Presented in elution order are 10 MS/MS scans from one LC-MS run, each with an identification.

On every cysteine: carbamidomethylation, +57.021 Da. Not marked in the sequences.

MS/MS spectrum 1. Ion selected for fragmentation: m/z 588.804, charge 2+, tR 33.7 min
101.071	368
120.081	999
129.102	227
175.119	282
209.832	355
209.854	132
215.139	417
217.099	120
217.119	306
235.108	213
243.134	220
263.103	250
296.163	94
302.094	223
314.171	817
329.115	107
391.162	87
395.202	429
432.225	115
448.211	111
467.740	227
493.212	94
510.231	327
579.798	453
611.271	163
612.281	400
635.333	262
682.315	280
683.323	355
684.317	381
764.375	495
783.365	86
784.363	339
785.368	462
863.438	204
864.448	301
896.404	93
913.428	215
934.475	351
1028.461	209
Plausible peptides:
#1 ELAVECATKR	very strong, 99%
Share of listed intensity explained: 34% | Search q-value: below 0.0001 | Order taken from the database: E1-L2, C6-K9
Marked peaks:
101.071	368	?
120.081	999	?
129.102	227	?
175.119	282	y1
209.832	355	?
209.854	132	?
215.139	417	a2
217.099	120	?
217.119	306	?
235.108	213	?
243.134	220	b2
263.103	250	?
296.163	94	b3-H2O
302.094	223	?
314.171	817	b3
329.115	107	?
391.162	87	?
395.202	429	?
432.225	115	y7++
448.211	111	?
467.740	227	y8++
493.212	94	?
510.231	327	?
579.798	453	p-H2O++
611.271	163	?
612.281	400	?
635.333	262	y5
682.315	280	?
683.323	355	?
684.317	381	?
764.375	495	y6
783.365	86	?
784.363	339	?
785.368	462	?
863.438	204	y7
864.448	301	?
896.404	93	?
913.428	215	?
934.475	351	y8
1028.461	209	?

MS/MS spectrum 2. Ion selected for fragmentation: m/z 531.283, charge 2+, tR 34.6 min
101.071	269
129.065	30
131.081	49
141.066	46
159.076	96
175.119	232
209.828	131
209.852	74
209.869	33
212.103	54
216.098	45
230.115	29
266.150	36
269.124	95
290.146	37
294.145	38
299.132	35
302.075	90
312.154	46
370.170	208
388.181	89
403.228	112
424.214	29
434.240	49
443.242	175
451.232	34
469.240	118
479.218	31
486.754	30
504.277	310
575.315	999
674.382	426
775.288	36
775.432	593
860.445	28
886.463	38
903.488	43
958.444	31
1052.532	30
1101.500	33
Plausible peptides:
#1 TAQSVTADLR	strong, 85%
Share of listed intensity explained: 51% | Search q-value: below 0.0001 | Order taken from the database: T1-S4, T6-A7, D8-L9
Marked peaks:
101.071	269	immonium Q
129.065	30	?
131.081	49	?
141.066	46	?
159.076	96	?
175.119	232	y1
209.828	131	?
209.852	74	?
209.869	33	?
212.103	54	?
216.098	45	int. QS
230.115	29	?
266.150	36	?
269.124	95	?
290.146	37	?
294.145	38	?
299.132	35	?
302.075	90	?
312.154	46	?
370.170	208	b4-H2O
388.181	89	b4
403.228	112	y3
424.214	29	?
434.240	49	?
443.242	175	?
451.232	34	?
469.240	118	b5-H2O
479.218	31	?
486.754	30	?
504.277	310	?
575.315	999	y5
674.382	426	y6
775.288	36	?
775.432	593	?
860.445	28	?
886.463	38	?
903.488	43	?
958.444	31	?
1052.532	30	?
1101.500	33	?

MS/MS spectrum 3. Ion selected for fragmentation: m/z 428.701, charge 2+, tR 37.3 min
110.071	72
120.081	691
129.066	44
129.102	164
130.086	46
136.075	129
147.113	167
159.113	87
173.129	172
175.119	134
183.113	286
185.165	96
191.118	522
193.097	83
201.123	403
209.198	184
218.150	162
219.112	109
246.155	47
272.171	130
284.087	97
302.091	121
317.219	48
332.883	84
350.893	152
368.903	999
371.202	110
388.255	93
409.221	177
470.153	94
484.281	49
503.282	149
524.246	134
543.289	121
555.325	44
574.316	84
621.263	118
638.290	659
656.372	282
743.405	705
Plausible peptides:
#1 AFNDYAR	very strong, 99%
Share of listed intensity explained: 34% | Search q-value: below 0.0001 | Order taken from the database: A1-F2
Marked peaks:
110.071	72	?
120.081	691	immonium F
129.066	44	?
129.102	164	?
130.086	46	?
136.075	129	immonium Y
147.113	167	?
159.113	87	?
173.129	172	?
175.119	134	y1
183.113	286	?
185.165	96	?
191.118	522	a2
193.097	83	?
201.123	403	?
209.198	184	?
218.150	162	?
219.112	109	b2
246.155	47	y2
272.171	130	?
284.087	97	?
302.091	121	?
317.219	48	?
332.883	84	?
350.893	152	?
368.903	999	?
371.202	110	?
388.255	93	?
409.221	177	y3
470.153	94	?
484.281	49	?
503.282	149	?
524.246	134	y4
543.289	121	?
555.325	44	?
574.316	84	?
621.263	118	y5-NH3
638.290	659	y5
656.372	282	?
743.405	705	?

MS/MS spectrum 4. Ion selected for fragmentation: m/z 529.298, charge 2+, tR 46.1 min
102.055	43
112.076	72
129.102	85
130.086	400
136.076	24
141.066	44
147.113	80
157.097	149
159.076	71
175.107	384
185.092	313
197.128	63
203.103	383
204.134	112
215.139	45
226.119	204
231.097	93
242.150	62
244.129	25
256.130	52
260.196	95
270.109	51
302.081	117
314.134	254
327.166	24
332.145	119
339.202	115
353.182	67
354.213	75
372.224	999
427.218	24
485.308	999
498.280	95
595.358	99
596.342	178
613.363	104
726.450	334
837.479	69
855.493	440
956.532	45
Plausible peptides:
#1 TTELQPQLK	very strong, 99%
Share of listed intensity explained: 69% | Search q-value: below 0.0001 | Order taken from the database: P6-Q7
Marked peaks:
102.055	43	immonium E
112.076	72	?
129.102	85	y1-H2O
130.086	400	y1-NH3
136.076	24	?
141.066	44	?
147.113	80	y1
157.097	149	?
159.076	71	?
175.107	384	a2
185.092	313	b2-H2O
197.128	63	?
203.103	383	b2
204.134	112	?
215.139	45	?
226.119	204	int. QP
231.097	93	int. TE
242.150	62	int. LQ
244.129	25	?
256.130	52	?
260.196	95	y2
270.109	51	?
302.081	117	?
314.134	254	b3-H2O
327.166	24	?
332.145	119	b3
339.202	115	int. LQP
353.182	67	?
354.213	75	?
372.224	999	?
427.218	24	b4-H2O
485.308	999	y4
498.280	95	?
595.358	99	?
596.342	178	y5-NH3
613.363	104	y5
726.450	334	y6
837.479	69	y7-H2O
855.493	440	y7
956.532	45	y8

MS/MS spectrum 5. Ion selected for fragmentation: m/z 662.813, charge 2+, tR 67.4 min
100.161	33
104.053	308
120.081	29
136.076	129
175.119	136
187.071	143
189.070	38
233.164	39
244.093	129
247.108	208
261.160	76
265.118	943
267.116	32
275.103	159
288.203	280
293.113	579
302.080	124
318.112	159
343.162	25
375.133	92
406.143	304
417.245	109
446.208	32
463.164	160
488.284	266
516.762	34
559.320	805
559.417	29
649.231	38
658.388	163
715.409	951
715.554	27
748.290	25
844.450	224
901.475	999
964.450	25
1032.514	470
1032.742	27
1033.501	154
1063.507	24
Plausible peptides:
#1 EYMGEGVAAEIR	very strong, 99%
Share of listed intensity explained: 90% | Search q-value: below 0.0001 | Order taken from the database: E1-Y2
Marked peaks:
100.161	33	?
104.053	308	immonium M
120.081	29	?
136.076	129	immonium Y
175.119	136	y1
187.071	143	int. GE
189.070	38	int. MG
233.164	39	?
244.093	129	int. GEG
247.108	208	?
261.160	76	?
265.118	943	a2
267.116	32	?
275.103	159	b2-H2O
288.203	280	y2
293.113	579	b2
302.080	124	?
318.112	159	int. MGE
343.162	25	int. GEGV
375.133	92	int. MGEG
406.143	304	b3-H2O
417.245	109	y3
446.208	32	?
463.164	160	b4-H2O
488.284	266	y4
516.762	34	y10++
559.320	805	y5
559.417	29	?
649.231	38	b6-H2O
658.388	163	y6
715.409	951	y7
715.554	27	?
748.290	25	b7-H2O
844.450	224	y8
901.475	999	y9
964.450	25	?
1032.514	470	y10
1032.742	27	?
1033.501	154	?
1063.507	24	?

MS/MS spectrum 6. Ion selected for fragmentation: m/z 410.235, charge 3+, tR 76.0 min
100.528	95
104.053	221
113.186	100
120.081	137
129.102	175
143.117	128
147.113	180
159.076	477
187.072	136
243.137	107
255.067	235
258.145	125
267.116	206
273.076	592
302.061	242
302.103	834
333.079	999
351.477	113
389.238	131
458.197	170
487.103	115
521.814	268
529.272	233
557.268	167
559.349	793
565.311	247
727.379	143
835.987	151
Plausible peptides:
#1 DADRVIGLLEK	very strong, 99%
Share of listed intensity explained: 51% | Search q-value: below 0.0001 | Order taken from the database: D1-A2, L9-E10
Marked peaks:
100.528	95	?
104.053	221	?
113.186	100	?
120.081	137	?
129.102	175	y1-H2O
143.117	128	?
147.113	180	y1
159.076	477	a2
187.072	136	b2
243.137	107	?
255.067	235	?
258.145	125	y2-H2O
267.116	206	?
273.076	592	?
302.061	242	?
302.103	834	b3
333.079	999	?
351.477	113	?
389.238	131	y3
458.197	170	b4
487.103	115	?
521.814	268	y9++
529.272	233	a5
557.268	167	b5
559.349	793	y5
565.311	247	?
727.379	143	b7
835.987	151	?

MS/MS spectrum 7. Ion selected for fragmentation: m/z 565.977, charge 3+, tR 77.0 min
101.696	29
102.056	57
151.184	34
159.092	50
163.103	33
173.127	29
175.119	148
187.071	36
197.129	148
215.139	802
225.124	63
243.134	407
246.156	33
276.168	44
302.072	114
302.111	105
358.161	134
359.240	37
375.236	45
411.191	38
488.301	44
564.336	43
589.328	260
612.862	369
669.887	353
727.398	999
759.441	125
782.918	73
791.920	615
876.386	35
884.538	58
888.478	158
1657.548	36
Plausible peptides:
#1 IEDNPSRPIWLVTR	very strong, 99%
Share of listed intensity explained: 77% | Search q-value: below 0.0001 | Order taken from the database: S6-R7, P8-L11
Marked peaks:
101.696	29	?
102.056	57	immonium E
151.184	34	?
159.092	50	immonium W
163.103	33	?
173.127	29	?
175.119	148	y1
187.071	36	?
197.129	148	?
215.139	802	a2
225.124	63	b2-H2O
243.134	407	b2
246.156	33	?
276.168	44	y2
302.072	114	?
302.111	105	?
358.161	134	b3
359.240	37	?
375.236	45	y3
411.191	38	?
488.301	44	?
564.336	43	y9++
589.328	260	?
612.862	369	y10++
669.887	353	y11++
727.398	999	y12++
759.441	125	?
782.918	73	y13-H2O++
791.920	615	y13++
876.386	35	?
884.538	58	y7
888.478	158	?
1657.548	36	?

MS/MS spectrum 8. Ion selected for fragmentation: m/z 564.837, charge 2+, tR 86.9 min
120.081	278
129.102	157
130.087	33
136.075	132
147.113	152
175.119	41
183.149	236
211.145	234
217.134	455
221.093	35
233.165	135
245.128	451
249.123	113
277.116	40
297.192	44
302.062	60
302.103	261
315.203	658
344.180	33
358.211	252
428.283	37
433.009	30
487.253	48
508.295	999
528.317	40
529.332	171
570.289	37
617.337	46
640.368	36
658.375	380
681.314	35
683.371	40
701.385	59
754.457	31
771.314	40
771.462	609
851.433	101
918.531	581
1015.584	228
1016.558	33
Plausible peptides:
#1 IPFIETLPAK	very strong, 99%
Share of listed intensity explained: 84% | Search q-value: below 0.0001 | Order taken from the database: P8-A9
Marked peaks:
120.081	278	immonium F
129.102	157	y1-H2O
130.087	33	y1-NH3
136.075	132	?
147.113	152	y1
175.119	41	?
183.149	236	a2
211.145	234	b2
217.134	455	int. PF-CO
221.093	35	?
233.165	135	?
245.128	451	int. PF
249.123	113	?
277.116	40	?
297.192	44	y3-H2O
302.062	60	?
302.103	261	?
315.203	658	y3
344.180	33	int. IET
358.211	252	b3
428.283	37	y4
433.009	30	?
487.253	48	int. PFIE
508.295	999	y9++
528.317	40	?
529.332	171	y5
570.289	37	?
617.337	46	?
640.368	36	y6-H2O
658.375	380	y6
681.314	35	?
683.371	40	b6-H2O
701.385	59	b6
754.457	31	?
771.314	40	?
771.462	609	y7
851.433	101	?
918.531	581	y8
1015.584	228	y9
1016.558	33	?

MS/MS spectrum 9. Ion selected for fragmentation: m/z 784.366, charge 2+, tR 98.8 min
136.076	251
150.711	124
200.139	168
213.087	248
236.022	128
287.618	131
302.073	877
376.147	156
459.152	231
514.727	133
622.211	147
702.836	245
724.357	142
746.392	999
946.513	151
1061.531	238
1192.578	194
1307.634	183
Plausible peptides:
#1 YPDMDSIGACLGLR	strong, 90%
Share of listed intensity explained: 64% | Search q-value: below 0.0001 | Order taken from the database: S6-I7, G8-R14
Marked peaks:
136.076	251	immonium Y
150.711	124	?
200.139	168	?
213.087	248	int. PD
236.022	128	?
287.618	131	?
302.073	877	?
376.147	156	b3
459.152	231	int. PDMD
514.727	133	?
622.211	147	b5
702.836	245	y13++
724.357	142	?
746.392	999	y7
946.513	151	y9
1061.531	238	y10
1192.578	194	y11
1307.634	183	y12

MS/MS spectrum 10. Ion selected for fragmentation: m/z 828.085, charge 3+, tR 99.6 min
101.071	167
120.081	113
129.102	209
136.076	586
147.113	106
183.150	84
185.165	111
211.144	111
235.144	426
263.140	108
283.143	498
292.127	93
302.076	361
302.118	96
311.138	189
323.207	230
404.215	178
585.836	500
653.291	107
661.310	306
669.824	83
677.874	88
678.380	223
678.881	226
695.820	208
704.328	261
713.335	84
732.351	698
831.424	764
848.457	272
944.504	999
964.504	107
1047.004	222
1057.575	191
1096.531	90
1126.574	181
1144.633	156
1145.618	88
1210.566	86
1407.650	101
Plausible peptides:
#1 YFNDLKDSLNQSIIVAQEAADK	very strong, 99%
Share of listed intensity explained: 62% | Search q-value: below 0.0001 | Order taken from the database: Y1-F2, N3-L5, K6-L9, Q17-E18, A19-D21
Marked peaks:
101.071	167	immonium Q
120.081	113	immonium F
129.102	209	y1-H2O
136.076	586	immonium Y
147.113	106	y1
183.150	84	?
185.165	111	?
211.144	111	?
235.144	426	?
263.140	108	?
283.143	498	a2
292.127	93	?
302.076	361	?
302.118	96	?
311.138	189	b2
323.207	230	?
404.215	178	y4
585.836	500	?
653.291	107	b5
661.310	306	y6
669.824	83	b11++
677.874	88	?
678.380	223	?
678.881	226	?
695.820	208	?
704.328	261	b12-H2O++
713.335	84	b12++
732.351	698	y7
831.424	764	y8
848.457	272	?
944.504	999	y9
964.504	107	?
1047.004	222	?
1057.575	191	y10
1096.531	90	b9
1126.574	181	?
1144.633	156	y11
1145.618	88	?
1210.566	86	b10
1407.650	101	b12-H2O

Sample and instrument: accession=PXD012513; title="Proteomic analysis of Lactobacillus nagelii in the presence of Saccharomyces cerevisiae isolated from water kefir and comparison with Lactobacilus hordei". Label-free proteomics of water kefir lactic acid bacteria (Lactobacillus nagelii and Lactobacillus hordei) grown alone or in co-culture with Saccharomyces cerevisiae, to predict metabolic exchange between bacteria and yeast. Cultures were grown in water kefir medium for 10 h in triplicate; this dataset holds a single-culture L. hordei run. Recorded for this sample: organism: Liquorilactobacillus hordei; strain: TMW 1.1822; material: whole culture cells; treatment: none (single culture); time: 10 hour; medium: water kefir medium. Proteins were subjected to digestion with trypsin. Instrument = Q Exactive HF; fragmentation = HCD.